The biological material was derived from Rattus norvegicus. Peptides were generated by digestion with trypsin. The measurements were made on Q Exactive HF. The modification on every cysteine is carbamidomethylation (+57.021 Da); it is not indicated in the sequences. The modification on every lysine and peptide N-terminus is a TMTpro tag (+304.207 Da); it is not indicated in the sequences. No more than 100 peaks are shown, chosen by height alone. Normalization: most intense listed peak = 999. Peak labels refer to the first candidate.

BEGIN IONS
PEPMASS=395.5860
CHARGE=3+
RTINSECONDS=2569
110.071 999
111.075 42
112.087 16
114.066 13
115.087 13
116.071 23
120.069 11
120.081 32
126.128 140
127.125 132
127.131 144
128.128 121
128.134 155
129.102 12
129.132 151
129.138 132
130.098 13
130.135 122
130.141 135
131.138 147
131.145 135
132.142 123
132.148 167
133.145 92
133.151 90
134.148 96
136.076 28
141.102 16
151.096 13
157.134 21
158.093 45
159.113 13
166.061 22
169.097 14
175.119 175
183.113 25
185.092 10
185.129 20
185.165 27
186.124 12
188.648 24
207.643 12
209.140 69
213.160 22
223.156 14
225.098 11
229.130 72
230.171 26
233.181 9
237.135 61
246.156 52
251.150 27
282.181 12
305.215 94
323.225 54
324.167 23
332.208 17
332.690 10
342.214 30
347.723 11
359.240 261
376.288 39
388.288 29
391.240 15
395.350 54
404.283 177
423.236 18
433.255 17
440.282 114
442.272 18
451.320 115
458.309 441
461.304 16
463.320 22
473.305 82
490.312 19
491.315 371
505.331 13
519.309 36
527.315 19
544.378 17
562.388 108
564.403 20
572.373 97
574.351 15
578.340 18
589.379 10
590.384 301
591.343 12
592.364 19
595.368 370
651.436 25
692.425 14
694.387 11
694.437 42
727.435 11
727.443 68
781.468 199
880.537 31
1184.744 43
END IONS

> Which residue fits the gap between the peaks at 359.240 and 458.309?
The match is valine (V): gap 99.069, residue mass 99.068.

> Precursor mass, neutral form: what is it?
1183.736 Da, calculated as (m/z − 1.00728) × 3.

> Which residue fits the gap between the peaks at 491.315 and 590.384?
The peaks are 99.069 apart, matching valine (V) with residue mass 99.068.

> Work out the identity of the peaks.
110.071 -> imm(H) | 458.309 -> y4 | 491.315 -> b2 | 595.368 -> y5 | 590.384 -> b3 | 359.240 -> y3 | 781.468 -> y7 | 404.283 -> b1 | 175.119 -> y1 | 132.148 -> reporter | 128.134 -> reporter | 129.132 -> reporter | 131.138 -> reporter | 127.131 -> reporter | 126.128 -> reporter | 131.145 -> reporter | 130.141 -> reporter | 127.125 -> reporter | 129.138 -> reporter | 132.142 -> reporter | 130.135 -> reporter | 128.128 -> reporter | 562.388 -> a3 | 572.373 -> b3-H2O | 134.148 -> reporter | 305.215 -> intact tag | 133.145 -> reporter | 133.151 -> reporter | 473.305 -> b2-H2O | 229.130 -> y2-NH3 | 209.140 -> int(VH-CO) | 727.443 -> b4 | 237.135 -> int(VH) | 246.156 -> y2 | 158.093 -> y1-NH3 | 1184.744 -> p | 111.075 -> imm(H) M+1 | 694.437 -> y6 | 376.288 -> a1 | 342.214 -> y3-NH3 | 185.165 -> int(VL-CO) | 324.167 -> int(SVH) | 463.320 -> a2 | 213.160 -> int(VL) | 157.134 -> int(LA-CO) | 185.129 -> int(LA) | 423.236 -> int(SVHV) | 578.340 -> y5-NH3 | 112.087 -> imm(R-NH3) | 391.240 -> y7²⁺ | 347.723 -> y6²⁺

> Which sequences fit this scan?
VSVHVLAR (confidence 0.99)

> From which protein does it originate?
Insulin-degrading enzyme (Ide, P35559), residues 954 to 961.

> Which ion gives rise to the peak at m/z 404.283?
m/z 404.283 is due to b1, that is, the first residue (V), charge 1+.

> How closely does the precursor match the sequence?
With a calculated m/z of 395.5860, the error comes to 0.0 ppm.